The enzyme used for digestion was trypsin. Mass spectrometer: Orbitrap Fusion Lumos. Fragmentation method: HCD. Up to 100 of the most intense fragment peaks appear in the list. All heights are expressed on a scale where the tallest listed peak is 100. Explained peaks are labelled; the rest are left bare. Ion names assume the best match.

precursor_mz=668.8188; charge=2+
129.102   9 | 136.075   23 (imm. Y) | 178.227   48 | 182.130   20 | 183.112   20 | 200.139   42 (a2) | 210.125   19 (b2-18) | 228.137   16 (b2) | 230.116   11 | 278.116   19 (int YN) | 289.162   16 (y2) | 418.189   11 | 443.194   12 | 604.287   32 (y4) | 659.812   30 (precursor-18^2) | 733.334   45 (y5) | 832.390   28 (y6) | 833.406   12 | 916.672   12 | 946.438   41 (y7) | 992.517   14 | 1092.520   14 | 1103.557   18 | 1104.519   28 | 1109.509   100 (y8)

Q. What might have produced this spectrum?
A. QVYNVEWENR
Conf.: 0.99

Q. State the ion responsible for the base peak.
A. At m/z 1109.509: y8, corresponding to the last 8 residues (YNVEWENR), charge 1+.